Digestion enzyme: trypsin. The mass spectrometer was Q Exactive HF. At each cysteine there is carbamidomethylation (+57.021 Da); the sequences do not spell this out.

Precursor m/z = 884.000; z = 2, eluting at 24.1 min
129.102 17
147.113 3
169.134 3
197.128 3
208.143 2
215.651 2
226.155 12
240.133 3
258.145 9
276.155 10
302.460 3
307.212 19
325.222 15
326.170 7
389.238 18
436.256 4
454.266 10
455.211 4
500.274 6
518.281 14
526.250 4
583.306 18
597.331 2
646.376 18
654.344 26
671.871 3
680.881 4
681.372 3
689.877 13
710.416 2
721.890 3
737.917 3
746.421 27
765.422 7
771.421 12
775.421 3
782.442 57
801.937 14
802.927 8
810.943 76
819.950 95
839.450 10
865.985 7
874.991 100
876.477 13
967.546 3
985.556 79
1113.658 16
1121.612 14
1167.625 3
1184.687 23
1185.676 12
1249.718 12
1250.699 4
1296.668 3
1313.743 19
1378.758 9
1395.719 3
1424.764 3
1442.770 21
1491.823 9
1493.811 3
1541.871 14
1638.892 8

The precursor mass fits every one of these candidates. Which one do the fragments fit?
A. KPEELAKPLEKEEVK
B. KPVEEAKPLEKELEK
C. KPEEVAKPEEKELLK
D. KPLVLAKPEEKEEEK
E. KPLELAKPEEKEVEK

B fits best. A count of matched b and y ions gives 8 for A, 28 for B, 13 for C, 10 for D and 10 for E.

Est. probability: 99%
Fragment assignments: 129.102 is y1-H2O+; 147.113 is y1+; 169.134 is int(PV-CO); 197.128 is int(PV); 208.143 is b2-H2O+; 226.155 is b2+; 258.145 is y2-H2O+; 276.155 is y2+; 307.212 is b3-H2O+; 325.222 is b3+; 326.170 is int(PVE); 389.238 is y3+; 436.256 is b4-H2O+; 454.266 is b4+; 455.211 is int(PVEE); 500.274 is y4-H2O+; 518.281 is y4+; 526.250 is int(PVEEA); 583.306 is b5+; 646.376 is y5+; 654.344 is b6+; 680.881 is b12-H2O++; 681.372 is b12-NH3++; 689.877 is b12++; 721.890 is y12++; 737.917 is b13-NH3++; 746.421 is b13++; 765.422 is b7-NH3+; 771.421 is y13++; 775.421 is y6+; 782.442 is b7+; 801.937 is b14-H2O++; 810.943 is b14++; 819.950 is y14++; 874.991 is precursor-H2O++; 967.546 is y8-H2O+; 985.556 is y8+; 1113.658 is y9+; 1121.612 is b10+; 1184.687 is y10+; 1249.718 is b11+; 1313.743 is y11+; 1378.758 is b12+; 1424.764 is y12-H2O+; 1442.770 is y12+; 1491.823 is b13+; 1638.892 is y14+